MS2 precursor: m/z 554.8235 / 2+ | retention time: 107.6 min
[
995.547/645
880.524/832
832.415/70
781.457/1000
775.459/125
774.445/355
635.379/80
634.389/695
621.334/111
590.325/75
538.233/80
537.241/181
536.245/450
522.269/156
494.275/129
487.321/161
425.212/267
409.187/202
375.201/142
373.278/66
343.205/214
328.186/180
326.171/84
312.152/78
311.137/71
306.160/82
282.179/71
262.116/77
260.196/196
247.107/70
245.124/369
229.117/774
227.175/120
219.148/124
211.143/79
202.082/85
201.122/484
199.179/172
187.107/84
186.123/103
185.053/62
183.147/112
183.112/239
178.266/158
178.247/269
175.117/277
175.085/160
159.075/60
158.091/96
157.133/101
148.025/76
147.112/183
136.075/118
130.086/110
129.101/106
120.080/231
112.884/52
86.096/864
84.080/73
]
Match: LDVFFNILK (firm, 99%)
Formula: C55H85N11O13
Error: -0.3 ppm
Explained intensity: 59%
Backbone bonds with an ion: 8 of 8
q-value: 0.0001
Precursor neutral mass: 1107.632 Da
Order taken from the database: none
Marked peaks:
imm K-17: 84.080
imm L/I: 86.096
imm F: 120.080
y1-18: 129.101
y1-17: 130.086
y1: 147.112
int. IL-28: 199.179
a2: 201.122
int. IL: 227.175
b2: 229.117
y2: 260.196
int. FN: 262.116
b3: 328.186
y3: 373.278
int. FNI: 375.201
int. FFN: 409.187
y4: 487.321
int. FFNI: 522.269
y5: 634.389
y6: 781.457
b7-17: 832.415
y7: 880.524
y8: 995.547

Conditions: Sample conditions: organism: Saccharomyces cerevisiae. Protease used: trypsin. Peptide fragmentation: HCD.